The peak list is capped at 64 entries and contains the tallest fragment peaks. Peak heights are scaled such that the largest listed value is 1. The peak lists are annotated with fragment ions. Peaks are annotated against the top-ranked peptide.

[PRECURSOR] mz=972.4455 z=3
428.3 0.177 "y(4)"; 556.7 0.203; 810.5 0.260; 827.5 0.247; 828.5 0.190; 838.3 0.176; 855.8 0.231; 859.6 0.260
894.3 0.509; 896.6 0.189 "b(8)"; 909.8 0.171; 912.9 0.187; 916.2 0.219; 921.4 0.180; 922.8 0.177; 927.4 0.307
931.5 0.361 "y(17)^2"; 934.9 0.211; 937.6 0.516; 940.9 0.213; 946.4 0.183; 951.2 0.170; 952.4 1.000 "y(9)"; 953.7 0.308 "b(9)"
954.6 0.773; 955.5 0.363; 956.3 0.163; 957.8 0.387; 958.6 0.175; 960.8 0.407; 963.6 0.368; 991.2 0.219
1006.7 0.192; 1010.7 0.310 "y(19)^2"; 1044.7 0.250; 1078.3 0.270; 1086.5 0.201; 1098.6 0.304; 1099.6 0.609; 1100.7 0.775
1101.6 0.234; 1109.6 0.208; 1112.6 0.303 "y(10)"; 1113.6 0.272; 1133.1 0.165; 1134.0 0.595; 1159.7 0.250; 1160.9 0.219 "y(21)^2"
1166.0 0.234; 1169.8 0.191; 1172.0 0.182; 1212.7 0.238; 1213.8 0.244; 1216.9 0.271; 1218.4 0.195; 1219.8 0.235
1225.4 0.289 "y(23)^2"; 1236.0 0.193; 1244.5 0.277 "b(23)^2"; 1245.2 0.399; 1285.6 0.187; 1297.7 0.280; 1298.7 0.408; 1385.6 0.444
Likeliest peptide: GVFYGAWDGTGEEVTSFC(cam)PANNQPIAK (confidence 90%)
Mods: carbamidomethylation on C18 | Molecular formula: C130H187N33O42S | Calculated mass: 2914.3232 Da | Mass error: -2.9 ppm | Bonds covered: 8 of 26 | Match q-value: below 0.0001 | Observed mass: 2914.315 Da | Order not fixed by the main ion series: G1-Y4, G5-A6, W7-D8, G11-F17, P19-Q23, P24-K27

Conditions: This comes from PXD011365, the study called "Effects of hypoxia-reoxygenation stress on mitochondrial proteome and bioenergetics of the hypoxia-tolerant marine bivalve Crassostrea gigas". organism=Magallana gigas. Sample details: material: gill mitochondria; extract: phosphoprotein-enriched mitochondrial proteins. Digested with trypsin. Fragment masses are of low resolution, good to about 0.5 m/z.